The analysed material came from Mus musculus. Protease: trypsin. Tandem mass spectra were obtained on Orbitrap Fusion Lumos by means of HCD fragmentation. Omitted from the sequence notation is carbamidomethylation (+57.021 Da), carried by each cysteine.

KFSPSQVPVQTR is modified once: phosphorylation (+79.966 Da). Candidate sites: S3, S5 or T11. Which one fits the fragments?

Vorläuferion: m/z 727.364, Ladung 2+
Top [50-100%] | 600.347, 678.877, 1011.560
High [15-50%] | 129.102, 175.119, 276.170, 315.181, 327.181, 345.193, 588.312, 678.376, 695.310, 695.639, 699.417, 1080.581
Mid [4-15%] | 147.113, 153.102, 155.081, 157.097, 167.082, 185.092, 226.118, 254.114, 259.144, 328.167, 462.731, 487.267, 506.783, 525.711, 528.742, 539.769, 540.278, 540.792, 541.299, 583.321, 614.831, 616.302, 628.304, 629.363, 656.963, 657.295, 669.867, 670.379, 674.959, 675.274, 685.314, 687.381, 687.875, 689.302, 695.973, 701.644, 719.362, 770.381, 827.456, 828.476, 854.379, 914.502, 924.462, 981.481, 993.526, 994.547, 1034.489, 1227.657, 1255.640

The modification lies on S3, hence KFS(ph)PSQVPVQTR. Ion(s) y8 at 914.502 and y9 at 1011.560: match for S3, no match for S5. Ion evidence (y5 at 600.347, y6 at 699.417 and y9 at 1011.560) fits S3, not T11.

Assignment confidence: secure, 99%
Peak identities: 175.12 (y1), 600.35 (y5), 699.42 (y6), 914.50 (y8), 1011.56 (y9), 276.17 (b2), 854.38 (b7), 583.32 (y5-17), 1227.66 (y11-98), 259.14 (b2-17), 345.19 (b3-98), 1080.58 (b10-98), 540.79 (b10-98(2+)), 678.38 (precursor-98(2+)), 157.10 (int(PS-28)), 167.08 (int(PS-18)), 185.09 (int(PS))